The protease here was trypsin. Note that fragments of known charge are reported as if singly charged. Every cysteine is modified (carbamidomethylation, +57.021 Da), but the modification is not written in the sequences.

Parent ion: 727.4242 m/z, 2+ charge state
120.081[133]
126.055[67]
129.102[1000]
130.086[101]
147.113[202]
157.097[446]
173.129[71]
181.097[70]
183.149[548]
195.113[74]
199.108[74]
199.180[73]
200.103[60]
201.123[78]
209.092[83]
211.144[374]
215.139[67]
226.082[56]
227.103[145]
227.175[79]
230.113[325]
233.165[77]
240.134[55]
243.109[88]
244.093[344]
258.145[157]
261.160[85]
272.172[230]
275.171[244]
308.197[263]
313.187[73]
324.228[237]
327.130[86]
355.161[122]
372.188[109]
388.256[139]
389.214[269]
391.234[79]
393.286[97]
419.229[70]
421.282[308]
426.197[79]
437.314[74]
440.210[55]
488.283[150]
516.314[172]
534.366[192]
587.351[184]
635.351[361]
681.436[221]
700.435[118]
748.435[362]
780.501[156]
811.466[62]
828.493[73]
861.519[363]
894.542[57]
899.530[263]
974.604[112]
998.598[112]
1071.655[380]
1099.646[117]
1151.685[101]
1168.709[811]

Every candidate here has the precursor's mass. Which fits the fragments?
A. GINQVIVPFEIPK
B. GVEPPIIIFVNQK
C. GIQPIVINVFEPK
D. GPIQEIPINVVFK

Candidate B: GVEPPIIIFVNQK. The number of matched b and y ions is 1 for A, 11 for B, 1 for C and 1 for D.

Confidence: 0.99
Identified fragments:
147.113 y1+
275.171 y2+
389.214 y3+
488.283 y4+
635.351 y5+
748.435 y6+
861.519 y7+
974.604 y8+
1071.655 y9+
1168.709 y10+
157.097 b2+
130.086 y1-NH3+
372.188 y3-NH3+
1151.685 y10-NH3+
129.102 a2+
258.145 a3+
183.149 PI-CO internal
195.113 PP internal
199.108 EP-CO internal
199.180 II-CO internal
209.092 EP-H2O internal
211.144 PI internal
227.103 EP internal
227.175 II internal
233.165 IF-CO internal
243.109 NQ internal
261.160 IF internal
308.197 PPI internal
324.228 PII internal
421.282 PPII internal
437.314 PIII internal
534.366 PPIII internal
681.436 PPIIIF internal
120.081 Imm-F